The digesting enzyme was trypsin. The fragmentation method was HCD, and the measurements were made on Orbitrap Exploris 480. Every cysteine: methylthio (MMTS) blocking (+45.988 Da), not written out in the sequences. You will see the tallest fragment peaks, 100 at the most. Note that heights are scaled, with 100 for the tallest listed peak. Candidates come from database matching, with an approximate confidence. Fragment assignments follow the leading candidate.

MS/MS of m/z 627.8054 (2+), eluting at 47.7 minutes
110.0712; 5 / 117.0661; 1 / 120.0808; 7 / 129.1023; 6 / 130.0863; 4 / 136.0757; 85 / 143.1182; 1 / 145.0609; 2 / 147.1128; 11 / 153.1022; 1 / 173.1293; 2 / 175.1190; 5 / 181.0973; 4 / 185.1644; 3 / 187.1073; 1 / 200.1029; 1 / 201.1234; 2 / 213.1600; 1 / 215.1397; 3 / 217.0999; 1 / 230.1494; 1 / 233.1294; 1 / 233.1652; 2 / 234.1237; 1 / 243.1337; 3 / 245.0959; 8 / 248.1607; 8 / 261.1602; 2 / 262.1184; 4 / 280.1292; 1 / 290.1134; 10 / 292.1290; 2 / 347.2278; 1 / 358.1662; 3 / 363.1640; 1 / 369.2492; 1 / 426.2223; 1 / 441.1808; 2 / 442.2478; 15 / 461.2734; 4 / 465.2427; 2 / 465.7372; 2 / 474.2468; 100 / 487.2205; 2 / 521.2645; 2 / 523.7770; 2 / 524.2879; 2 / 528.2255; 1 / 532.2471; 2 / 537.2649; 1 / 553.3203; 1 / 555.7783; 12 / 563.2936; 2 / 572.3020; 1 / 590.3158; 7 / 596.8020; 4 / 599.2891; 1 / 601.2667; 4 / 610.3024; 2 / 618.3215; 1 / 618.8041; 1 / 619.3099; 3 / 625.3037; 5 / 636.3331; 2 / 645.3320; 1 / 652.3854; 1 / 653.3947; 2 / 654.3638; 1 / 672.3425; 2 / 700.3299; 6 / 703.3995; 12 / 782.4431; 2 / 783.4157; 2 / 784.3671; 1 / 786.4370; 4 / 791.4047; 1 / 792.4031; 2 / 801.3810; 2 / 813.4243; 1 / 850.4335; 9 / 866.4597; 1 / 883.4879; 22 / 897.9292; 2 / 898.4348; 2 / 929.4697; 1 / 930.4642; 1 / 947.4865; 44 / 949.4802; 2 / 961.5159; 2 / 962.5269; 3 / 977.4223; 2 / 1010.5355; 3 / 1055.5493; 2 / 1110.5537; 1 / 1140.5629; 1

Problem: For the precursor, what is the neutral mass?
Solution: That works out to 1253.596 Da: (m/z − 1.00728) × 2.

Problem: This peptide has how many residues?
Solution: It has 11 residues.

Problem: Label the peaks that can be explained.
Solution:
147.1128: y1
248.1607: y2
347.2278: y3
461.2734: y4
590.3158: y5
703.3995: y6
850.4335: y7
947.4865: y8
474.2468: y8²⁺
1110.5537: y9
555.7783: y9²⁺
599.2891: y10²⁺
145.0609: b2
129.1023: y1-H2O
130.0863: y1-NH3
230.1494: y2-H2O
572.3020: y5-H2O
786.4370: y7-CH4SO
883.4879: y8-CH4SO
929.4697: y8-H2O
930.4642: y8-NH3
442.2478: y8-CH4SO²⁺
465.2427: y8-H2O²⁺
465.7372: y8-NH3²⁺
523.7770: y9-CH4SO²⁺
290.1134: b3-H2O
117.0661: a2
280.1292: a3
618.8041: p-H2O²⁺
173.1293: internal VT-CO
201.1234: internal VT
215.1397: internal IE-CO
217.0999: internal PM[+15.9949]-CO
243.1337: internal IE
245.0959: internal PM[+15.9949]
487.2205: internal PM[+15.9949]IE
601.2667: internal PM[+15.9949]IEN
700.3299: internal PM[+15.9949]IENV
136.0757: immonium Y

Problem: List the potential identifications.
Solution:
* GSYPM[+15.9949]IENVTK | almost certain, 99%